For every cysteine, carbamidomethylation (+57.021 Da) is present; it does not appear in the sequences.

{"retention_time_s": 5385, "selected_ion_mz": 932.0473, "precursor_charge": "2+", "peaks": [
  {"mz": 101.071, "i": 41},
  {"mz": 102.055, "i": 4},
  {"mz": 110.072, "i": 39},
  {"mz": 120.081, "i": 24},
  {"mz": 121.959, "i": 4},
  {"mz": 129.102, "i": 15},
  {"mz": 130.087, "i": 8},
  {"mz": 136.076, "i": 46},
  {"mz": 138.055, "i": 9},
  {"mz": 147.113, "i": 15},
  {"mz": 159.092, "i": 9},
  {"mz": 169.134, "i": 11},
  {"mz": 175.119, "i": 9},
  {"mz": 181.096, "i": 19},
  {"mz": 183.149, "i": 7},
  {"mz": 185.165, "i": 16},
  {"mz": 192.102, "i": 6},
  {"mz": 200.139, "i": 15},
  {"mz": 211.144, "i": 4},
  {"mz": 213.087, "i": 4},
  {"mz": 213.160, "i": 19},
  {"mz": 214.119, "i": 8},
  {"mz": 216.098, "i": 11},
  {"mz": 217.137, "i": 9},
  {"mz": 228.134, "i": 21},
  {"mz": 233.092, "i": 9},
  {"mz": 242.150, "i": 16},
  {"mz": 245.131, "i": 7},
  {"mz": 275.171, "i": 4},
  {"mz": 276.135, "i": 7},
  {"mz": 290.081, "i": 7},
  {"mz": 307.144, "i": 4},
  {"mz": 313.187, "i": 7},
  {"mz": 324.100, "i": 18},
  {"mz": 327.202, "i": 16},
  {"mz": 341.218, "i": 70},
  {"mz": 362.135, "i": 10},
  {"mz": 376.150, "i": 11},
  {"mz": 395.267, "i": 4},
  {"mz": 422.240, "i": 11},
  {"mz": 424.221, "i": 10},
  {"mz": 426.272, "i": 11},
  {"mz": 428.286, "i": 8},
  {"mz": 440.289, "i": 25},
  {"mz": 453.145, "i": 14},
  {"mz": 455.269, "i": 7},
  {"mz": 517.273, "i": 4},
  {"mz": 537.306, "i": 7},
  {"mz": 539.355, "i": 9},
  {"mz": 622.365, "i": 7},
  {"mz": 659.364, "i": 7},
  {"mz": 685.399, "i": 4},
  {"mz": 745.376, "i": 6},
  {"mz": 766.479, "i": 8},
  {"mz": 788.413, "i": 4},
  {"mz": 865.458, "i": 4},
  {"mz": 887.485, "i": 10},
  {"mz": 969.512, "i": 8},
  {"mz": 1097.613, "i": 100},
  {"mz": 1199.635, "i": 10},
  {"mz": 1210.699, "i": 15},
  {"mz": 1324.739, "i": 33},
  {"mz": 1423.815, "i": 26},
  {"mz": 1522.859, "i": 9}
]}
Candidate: VLQVVNLPLVERPVCK 0.75 or VLQVVNLPIVERPVCK 0.25
The sequence fits with Ile and with Leu.
Neutral mass: 1862.080 Da
Peak labels, assuming the first:
  1097.613 y9
  341.218 b3
  101.071 immonium Q
  1324.739 y11
  1423.815 y12
  440.289 b4
  228.134 int(QV)
  213.160 b2
  185.165 a2
  327.202 int(QVV)
  242.150 int(LQ)
  129.102 y1-H2O
  1210.699 y10
  200.139 int(QV-CO)
  147.113 y1
  426.272 int(VVNL)
  887.485 y7
  539.355 b5
  214.119 int(VN)
  130.087 y1-NH3
  766.479 b7
  659.364 y5
  313.187 int(VVN)
  183.149 int(LP-CO)
  211.144 int(LP)
  307.144 y2
  102.055 immonium E
  788.413 y6

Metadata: The study covers Homo sapiens and Mus musculus. Conditions of this sample: strain: Pan02 (pancreatic cancer cell line); material: exosomes from cell culture supernatant; extract: sequential ultracentrifugation, tryptic digest. Peptides were generated by digestion with trypsin. These are HCD spectra.